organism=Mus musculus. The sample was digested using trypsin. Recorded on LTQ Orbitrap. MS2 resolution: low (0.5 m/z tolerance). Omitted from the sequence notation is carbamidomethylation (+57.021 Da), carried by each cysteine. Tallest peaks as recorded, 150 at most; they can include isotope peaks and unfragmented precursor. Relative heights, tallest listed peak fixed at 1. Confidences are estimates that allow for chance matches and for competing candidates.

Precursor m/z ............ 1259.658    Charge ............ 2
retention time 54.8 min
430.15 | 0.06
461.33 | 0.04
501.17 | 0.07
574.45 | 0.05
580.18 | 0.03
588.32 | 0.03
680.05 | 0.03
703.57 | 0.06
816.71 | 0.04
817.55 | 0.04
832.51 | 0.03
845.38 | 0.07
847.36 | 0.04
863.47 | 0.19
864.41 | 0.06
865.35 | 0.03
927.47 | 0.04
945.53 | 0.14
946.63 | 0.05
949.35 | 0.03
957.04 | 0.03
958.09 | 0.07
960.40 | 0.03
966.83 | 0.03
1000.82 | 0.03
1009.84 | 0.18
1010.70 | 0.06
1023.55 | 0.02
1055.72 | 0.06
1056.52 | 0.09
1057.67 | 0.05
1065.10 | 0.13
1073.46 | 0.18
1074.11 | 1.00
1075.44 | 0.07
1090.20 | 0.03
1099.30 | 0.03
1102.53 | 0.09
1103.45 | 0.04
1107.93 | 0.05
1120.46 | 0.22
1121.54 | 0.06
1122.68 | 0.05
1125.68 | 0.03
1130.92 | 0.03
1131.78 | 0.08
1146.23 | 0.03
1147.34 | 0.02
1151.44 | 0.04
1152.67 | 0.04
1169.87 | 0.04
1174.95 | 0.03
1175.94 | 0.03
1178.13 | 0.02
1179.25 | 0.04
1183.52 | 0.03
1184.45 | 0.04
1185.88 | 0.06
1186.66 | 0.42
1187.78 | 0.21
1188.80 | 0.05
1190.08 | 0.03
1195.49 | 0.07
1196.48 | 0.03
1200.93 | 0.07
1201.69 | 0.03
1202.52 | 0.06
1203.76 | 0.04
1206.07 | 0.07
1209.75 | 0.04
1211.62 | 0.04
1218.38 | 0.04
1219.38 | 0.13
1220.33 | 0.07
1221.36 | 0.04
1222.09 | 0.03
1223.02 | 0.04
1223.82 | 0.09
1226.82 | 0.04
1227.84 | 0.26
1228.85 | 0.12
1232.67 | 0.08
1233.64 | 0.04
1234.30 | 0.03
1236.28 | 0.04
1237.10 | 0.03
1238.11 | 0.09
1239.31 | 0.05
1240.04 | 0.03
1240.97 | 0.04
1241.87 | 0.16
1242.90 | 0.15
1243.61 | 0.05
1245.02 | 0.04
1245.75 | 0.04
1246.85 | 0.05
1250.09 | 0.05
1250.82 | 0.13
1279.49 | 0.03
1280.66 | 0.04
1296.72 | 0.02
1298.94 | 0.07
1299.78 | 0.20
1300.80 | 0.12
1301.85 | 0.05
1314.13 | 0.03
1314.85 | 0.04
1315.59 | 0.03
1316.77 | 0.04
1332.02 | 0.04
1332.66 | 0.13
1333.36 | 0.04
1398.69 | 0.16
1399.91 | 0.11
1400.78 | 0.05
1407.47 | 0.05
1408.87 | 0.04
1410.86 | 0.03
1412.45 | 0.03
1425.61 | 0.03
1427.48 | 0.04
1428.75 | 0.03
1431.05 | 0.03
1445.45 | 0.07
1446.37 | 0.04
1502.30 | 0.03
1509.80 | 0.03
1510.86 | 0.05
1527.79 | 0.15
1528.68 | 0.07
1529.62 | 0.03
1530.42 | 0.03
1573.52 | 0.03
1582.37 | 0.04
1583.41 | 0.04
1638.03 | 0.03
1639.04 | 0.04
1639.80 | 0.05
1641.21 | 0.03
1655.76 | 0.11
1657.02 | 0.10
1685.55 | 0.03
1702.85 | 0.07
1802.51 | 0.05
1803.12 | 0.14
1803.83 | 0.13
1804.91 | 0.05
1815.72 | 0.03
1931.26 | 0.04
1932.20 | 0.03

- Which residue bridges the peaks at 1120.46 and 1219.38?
  The difference is 98.92, which corresponds to valine (V), residue mass 99.07.

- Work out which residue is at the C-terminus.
  Lysine, symbol K.

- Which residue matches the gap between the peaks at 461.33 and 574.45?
  For a gap of 113.12, the match is leucine or isoleucine (L/I), with residue mass 113.08.

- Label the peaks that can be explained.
  y10 = 1186.66 | b10 = 1120.46 | y10 isotope = 1187.78 | y11 = 1299.78 | b8 = 863.47 | y17++ = 1009.84 | y9 = 1073.46 | y12 = 1398.69 | y13 = 1527.79 | y8 = 945.53 | y15 = 1803.12 | b11 = 1219.38 | p-H2O++ = 1250.82 | b12 = 1332.66 | y11 isotope = 1300.80 | y14 = 1655.76 | b10-H2O = 1102.53 | y9-NH3 = 1056.52 | b15 = 1702.85 | b5 = 501.17 | y13 isotope = 1528.68 | b11 isotope = 1220.33 | b8-H2O = 845.38 | b10 isotope = 1121.54 | b8 isotope = 864.41 | b11-NH3 = 1202.52 | b4 = 430.15 | y5 = 574.45 | y8 isotope = 946.63 | y9-NH3 isotope = 1057.67 | y13-NH3 = 1510.86 | y4 = 461.33 | b6 = 588.32 | b16 = 1815.72 | b12-NH3 = 1315.59

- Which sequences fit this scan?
  1. (+42.01)-SQDGASQFQEVILQELELSVKK, probability 99%

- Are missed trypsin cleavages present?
  It contains 1, located after K21.

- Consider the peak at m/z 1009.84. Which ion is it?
  The ion at m/z 1009.84 is y17++, corresponding to the last 17 residues (SQFQEVILQELELSVKK), charge 2+.

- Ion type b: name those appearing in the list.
  b4, b5, b6, b8, b10, b11, b12, b15 and b16.